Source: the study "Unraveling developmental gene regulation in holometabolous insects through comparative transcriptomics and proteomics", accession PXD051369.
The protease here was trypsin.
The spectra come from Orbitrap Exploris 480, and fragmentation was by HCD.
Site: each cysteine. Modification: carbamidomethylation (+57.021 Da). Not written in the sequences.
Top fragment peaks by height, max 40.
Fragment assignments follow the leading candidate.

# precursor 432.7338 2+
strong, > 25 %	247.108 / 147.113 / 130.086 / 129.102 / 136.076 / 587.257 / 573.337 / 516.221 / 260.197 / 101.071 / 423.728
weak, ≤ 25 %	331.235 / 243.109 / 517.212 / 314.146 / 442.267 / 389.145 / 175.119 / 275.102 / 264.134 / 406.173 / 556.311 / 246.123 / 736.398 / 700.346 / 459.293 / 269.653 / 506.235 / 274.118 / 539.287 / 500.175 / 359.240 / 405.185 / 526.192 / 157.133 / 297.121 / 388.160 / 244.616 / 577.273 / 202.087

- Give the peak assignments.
  101.071 is a1; 129.102 is y1-H2O; 130.086 is y1-NH3; 136.076 is Imm-Y; 147.113 is y1; 243.109 is int(NQ); 260.197 is y2; 264.134 is a2; 274.118 is b2-H2O; 275.102 is b2-NH3; 314.146 is int(NQA); 331.235 is y3; 388.160 is b3-H2O; 389.145 is b3-NH3; 406.173 is b3; 423.728 is prec-H2O^2; 442.267 is y4-NH3; 459.293 is y4; 516.221 is b4-H2O; 556.311 is y5-NH3; 573.337 is y5; 587.257 is b5-H2O; 700.346 is b6-H2O; 736.398 is y6

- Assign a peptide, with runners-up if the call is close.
  QYNQALK
Match confidence: 99%

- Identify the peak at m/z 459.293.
  m/z 459.293 represents y4, namely the last 4 residues (QALK), charge 1+.